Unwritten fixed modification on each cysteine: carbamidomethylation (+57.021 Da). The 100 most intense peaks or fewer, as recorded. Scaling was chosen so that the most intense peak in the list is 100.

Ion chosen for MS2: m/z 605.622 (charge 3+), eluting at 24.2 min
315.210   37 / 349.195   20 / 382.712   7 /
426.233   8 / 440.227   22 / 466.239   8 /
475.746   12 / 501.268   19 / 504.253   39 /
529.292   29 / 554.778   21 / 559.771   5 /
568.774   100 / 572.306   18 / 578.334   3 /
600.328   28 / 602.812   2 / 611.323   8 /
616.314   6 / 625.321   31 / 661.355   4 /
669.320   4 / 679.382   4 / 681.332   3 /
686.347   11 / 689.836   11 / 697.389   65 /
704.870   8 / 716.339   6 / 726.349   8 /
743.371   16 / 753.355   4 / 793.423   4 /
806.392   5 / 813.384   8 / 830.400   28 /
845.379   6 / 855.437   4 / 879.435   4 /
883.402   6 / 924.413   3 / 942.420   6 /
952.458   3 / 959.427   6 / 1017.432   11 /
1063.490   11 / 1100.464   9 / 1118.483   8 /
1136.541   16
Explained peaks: 529.292 y4; 600.328 y5 +A; 697.389 y6 +P; 349.195 y6(2+); 855.437 y8 +GT; 466.239 b4; 716.339 b6 +SY; 845.379 b7 +E; 1017.432 b9 +DG; 1118.483 b10 +T; 952.458 y9-H2O; 1100.464 b10-H2O
Proposed peptide: LTHNSYEDGTPAWAPR
Estimated confidence: confident, 99%
Lower-ranked matches: none
Modifications: none; Chemical formula: C80H115N23O26; Calculated monoisotopic mass: 1813.8384 Da; Matched intensity: 28%; Bond coverage: 8 of 15; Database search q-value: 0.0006

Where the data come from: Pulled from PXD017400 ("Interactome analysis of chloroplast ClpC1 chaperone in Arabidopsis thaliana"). The biological source of the sample is Arabidopsis thaliana. Experimental condition: material: rosette leaf, StrepTactin affinity eluate. Protein digestion was performed with trypsin. Recorded on Q Exactive.